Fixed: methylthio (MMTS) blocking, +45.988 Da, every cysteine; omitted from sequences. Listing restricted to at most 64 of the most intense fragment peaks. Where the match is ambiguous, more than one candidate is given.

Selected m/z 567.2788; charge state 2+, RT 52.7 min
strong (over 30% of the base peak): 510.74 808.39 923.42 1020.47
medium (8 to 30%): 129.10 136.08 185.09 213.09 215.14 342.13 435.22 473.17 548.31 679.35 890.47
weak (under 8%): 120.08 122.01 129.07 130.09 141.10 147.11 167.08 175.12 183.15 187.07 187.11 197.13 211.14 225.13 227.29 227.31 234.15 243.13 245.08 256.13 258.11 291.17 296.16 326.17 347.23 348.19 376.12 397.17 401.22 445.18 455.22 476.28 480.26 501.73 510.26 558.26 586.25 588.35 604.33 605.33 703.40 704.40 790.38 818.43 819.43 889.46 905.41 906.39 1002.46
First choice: IPDEMLSGGSK
How sure: high
Modified residues: none | Calculated mass: 1132.5434 Da | Mass error: -0.3 ppm | Bond coverage: 10 of 10 | Order not shown by the fragments: none
Fragment annotation:
mz,ion
510.74,y10^2
923.42,y9
1020.47,y10
808.39,y8
213.09,int. PD
435.22,y5
679.35,y7
548.31,y6
342.13,int. PDE
129.10,y1-18
185.09,int. PD-28
473.17,int. PDEM
147.11,y1
183.15,a2
348.19,y4
501.73,y10-18^2
234.15,y2
211.14,b2
130.09,y1-17
586.25,b5
790.38,y8-18
558.26,a5
245.08,int. DE
326.17,b3
1002.46,y10-18
376.12,int. DEM
905.41,y9-18
455.22,b4
291.17,y3
906.39,y9-17

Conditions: The sample originates from Arabidopsis thaliana. Protease: trypsin. Fragment spectra were generated by HCD and measured on Orbitrap Exploris 480.